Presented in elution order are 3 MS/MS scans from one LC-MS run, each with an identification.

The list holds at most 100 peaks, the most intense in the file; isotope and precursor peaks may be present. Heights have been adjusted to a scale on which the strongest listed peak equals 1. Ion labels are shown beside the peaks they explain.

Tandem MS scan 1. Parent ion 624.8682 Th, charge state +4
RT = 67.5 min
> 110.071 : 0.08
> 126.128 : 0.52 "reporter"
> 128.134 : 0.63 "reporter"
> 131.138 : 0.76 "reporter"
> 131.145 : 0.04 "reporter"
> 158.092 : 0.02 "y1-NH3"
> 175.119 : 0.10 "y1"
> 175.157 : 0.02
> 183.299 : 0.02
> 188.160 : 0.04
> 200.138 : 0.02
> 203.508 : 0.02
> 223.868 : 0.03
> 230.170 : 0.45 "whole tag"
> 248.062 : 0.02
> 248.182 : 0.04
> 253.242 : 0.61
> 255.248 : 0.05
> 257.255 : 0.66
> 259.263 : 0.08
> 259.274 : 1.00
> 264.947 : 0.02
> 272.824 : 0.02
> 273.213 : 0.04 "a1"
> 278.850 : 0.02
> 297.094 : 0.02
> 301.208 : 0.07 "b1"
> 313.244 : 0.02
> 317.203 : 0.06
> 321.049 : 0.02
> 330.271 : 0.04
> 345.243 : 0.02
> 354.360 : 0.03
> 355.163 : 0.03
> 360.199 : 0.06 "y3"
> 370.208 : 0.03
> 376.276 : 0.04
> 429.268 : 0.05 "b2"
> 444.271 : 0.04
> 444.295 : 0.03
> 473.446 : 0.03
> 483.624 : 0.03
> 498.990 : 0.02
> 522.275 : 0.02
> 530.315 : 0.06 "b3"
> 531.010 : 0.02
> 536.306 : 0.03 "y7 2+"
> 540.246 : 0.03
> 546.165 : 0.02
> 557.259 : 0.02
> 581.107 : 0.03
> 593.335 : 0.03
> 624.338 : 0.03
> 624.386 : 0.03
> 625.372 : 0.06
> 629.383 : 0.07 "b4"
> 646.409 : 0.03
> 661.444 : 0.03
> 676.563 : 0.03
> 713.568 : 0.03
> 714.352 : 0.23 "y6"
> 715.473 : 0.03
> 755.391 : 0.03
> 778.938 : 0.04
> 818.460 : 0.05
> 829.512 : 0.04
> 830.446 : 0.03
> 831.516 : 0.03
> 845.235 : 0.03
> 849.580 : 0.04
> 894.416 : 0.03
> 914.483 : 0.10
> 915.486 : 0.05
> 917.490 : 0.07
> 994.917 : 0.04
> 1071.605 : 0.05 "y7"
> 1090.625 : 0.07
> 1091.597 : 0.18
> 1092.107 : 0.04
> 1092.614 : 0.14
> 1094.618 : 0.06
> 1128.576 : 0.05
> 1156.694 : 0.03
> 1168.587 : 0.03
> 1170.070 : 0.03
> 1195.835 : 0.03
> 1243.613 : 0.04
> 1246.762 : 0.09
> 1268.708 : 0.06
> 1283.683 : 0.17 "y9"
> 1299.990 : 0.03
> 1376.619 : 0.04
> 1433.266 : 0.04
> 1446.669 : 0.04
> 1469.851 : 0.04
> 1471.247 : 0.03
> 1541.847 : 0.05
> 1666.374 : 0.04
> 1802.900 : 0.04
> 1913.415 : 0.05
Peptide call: [+229.1629]-AQTVK[+229.1629]INPDK[+229.1629]PQENAR
Confidence: high, 90%
Other contenders: none
Elemental formula: C100[13C]12H189N28[15N]3O32 | Calculated monoisotopic mass: 2495.4429 Da | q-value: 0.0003

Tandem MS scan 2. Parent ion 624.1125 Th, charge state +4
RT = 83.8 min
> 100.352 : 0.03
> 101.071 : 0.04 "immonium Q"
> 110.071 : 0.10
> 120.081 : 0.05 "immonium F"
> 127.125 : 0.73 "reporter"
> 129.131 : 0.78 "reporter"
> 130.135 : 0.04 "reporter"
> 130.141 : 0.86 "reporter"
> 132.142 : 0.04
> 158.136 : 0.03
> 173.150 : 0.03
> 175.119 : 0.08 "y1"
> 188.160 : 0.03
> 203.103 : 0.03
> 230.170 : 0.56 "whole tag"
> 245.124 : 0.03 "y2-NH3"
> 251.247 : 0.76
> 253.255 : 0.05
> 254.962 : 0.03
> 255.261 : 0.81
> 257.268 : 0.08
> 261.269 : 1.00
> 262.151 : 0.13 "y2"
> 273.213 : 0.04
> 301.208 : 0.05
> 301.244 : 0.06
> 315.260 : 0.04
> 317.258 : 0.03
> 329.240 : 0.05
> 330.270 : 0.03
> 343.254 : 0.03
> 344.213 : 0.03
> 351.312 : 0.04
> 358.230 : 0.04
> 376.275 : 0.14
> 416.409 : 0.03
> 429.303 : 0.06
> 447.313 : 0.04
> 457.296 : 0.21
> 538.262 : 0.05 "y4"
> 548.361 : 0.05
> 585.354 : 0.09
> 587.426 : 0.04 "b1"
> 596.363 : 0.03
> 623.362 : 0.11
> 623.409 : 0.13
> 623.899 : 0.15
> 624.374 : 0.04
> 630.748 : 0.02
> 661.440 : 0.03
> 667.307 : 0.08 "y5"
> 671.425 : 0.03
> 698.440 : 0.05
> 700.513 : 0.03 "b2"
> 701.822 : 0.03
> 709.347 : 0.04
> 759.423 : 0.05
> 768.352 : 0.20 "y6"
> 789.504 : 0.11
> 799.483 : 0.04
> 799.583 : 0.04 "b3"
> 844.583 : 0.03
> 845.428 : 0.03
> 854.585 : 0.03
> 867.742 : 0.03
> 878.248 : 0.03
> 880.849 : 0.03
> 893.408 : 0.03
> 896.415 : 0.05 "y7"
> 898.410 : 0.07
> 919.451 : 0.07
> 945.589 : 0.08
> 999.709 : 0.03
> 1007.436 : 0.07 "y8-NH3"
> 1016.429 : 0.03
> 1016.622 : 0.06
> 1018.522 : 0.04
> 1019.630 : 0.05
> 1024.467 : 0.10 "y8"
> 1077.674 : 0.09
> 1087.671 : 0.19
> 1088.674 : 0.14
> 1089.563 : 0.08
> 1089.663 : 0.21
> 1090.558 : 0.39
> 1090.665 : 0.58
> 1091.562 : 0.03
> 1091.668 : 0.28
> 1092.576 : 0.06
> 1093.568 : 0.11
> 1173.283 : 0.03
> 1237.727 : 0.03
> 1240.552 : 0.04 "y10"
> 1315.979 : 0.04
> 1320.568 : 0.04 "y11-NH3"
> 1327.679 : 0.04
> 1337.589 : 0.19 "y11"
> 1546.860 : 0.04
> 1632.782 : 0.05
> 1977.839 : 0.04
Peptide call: [+229.1629]-K[+229.1629]LVK[+229.1629]PTDQQTEFESR
Confidence: high, 90%
Other contenders: none
Elemental formula: C102[13C]12H188N25[15N]3O33 | Calculated monoisotopic mass: 2492.4207 Da | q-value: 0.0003

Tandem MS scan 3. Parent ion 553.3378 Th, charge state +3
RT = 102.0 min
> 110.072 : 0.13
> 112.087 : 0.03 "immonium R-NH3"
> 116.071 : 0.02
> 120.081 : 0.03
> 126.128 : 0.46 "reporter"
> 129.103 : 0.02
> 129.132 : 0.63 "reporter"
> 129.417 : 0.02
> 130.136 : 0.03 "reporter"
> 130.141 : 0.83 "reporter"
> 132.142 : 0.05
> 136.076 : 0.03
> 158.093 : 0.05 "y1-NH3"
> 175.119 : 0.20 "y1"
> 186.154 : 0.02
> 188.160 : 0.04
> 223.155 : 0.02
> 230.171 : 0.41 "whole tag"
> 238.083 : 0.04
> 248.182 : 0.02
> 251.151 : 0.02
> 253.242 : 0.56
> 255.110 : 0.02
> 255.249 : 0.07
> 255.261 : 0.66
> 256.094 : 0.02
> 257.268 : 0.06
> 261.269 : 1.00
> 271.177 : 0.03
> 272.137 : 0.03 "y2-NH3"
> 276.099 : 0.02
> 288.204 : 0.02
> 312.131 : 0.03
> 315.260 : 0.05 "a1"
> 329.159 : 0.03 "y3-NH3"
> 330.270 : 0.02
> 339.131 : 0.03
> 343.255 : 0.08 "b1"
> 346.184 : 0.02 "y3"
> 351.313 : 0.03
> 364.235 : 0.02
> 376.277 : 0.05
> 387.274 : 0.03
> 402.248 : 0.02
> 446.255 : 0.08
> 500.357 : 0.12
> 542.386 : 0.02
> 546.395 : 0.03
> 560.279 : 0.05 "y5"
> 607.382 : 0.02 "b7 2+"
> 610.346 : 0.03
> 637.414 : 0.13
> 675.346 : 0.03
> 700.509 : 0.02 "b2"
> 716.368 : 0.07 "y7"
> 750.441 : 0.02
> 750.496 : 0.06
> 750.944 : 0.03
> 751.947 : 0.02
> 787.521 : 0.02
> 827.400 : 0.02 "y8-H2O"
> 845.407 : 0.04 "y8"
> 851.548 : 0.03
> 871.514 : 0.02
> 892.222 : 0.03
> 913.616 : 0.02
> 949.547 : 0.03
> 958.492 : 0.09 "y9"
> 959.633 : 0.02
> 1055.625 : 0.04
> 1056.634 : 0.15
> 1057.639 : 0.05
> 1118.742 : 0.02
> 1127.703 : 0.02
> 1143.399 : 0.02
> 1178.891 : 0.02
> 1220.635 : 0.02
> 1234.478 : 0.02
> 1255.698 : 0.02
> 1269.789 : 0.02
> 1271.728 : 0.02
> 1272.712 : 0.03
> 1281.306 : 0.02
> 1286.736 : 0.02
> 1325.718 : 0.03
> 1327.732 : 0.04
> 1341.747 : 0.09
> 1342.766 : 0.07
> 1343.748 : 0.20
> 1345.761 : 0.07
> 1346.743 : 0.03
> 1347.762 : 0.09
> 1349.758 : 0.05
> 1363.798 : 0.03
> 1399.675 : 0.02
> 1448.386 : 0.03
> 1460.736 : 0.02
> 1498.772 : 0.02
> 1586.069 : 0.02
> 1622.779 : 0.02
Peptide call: [+229.1629]-LK[+229.1629]LEGVDVGNR
Confidence: high, 90%
Other contenders: none
Elemental formula: C67[13C]8H130N18[15N]2O21 | Calculated monoisotopic mass: 1656.9928 Da | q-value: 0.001

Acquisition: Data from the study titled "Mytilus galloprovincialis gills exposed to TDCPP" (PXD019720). The biological material was derived from Mytilus galloprovincialis. Sample details: run type: fraction series; material: gills; mixed conditions: control, solvent control (acetone) and TDCPP 10 µg/L at 7 and 28 days; extract: high pH reversed-phase peptide fraction; fraction: fraction 6. Proteins were cut into peptides with trypsin. MS instrument: LTQ Orbitrap Elite.